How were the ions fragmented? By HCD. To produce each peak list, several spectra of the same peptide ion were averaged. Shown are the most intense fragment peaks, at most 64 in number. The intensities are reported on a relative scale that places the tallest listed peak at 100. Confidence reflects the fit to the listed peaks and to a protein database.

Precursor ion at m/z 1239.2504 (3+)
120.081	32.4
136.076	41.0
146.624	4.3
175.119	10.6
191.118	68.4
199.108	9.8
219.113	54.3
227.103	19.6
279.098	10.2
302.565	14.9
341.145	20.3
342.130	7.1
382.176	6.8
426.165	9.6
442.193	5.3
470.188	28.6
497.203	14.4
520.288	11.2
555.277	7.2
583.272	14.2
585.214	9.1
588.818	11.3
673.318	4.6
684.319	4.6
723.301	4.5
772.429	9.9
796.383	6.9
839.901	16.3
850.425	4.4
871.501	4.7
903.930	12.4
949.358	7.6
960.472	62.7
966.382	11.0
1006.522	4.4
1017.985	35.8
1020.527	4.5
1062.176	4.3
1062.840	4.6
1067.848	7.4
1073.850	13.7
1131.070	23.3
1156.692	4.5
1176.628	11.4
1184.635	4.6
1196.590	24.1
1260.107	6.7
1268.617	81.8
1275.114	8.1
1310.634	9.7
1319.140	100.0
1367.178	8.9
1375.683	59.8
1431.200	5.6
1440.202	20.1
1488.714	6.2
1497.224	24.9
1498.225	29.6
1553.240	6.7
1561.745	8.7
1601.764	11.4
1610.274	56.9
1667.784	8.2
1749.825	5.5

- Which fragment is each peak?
  175.119 y1 +R, 520.288 y4 +PFT, 850.425 y7 +C(+57.02)GL, 1020.527 y9 +GI, 1176.628 y10 +R, 588.818 y10²⁺, 796.383 y14²⁺, 839.901 y15²⁺ +S, 903.930 y16²⁺ +Q, 960.472 y17²⁺ +L, 1017.985 y18²⁺ +D, 1131.070 y20²⁺ +LI, 1196.590 y21²⁺ +M, 1268.617 y23²⁺ +GS, 1319.140 y24²⁺ +T, 1375.683 y25²⁺ +L, 1440.202 y26²⁺ +E, 1497.224 y27²⁺ +N, 1561.745 y28²⁺ +E, 1610.274 y29²⁺ +P, 1667.784 y30²⁺ +D, 219.113 b2 +AF, 382.176 b3 +Y, 497.203 b4 +D, 723.301 b6 +PE, 966.382 b8 +NE, 1260.107 y23-NH3²⁺, 1310.634 y24-NH3²⁺, 1367.178 y25-NH3²⁺, 1431.200 y26-H2O²⁺, 1488.714 y27-NH3²⁺, 1553.240 y28-NH3²⁺, 1601.764 y29-NH3²⁺, 949.358 b8-NH3, 191.118 a2, 199.108 internal PE-CO, 227.103 internal PE, 279.098 internal YD, 341.145 internal PEN, 342.130 internal DPE, 426.165 internal FYD, 470.188 internal PENE, 583.272 internal PENEL, 684.319 internal PENELT, 120.081 imm(F), 136.076 imm(Y)

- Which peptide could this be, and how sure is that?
  AFYDPENELTGSMLIDLQSGNEDRGIC(+57.02)GLPFTR - 99%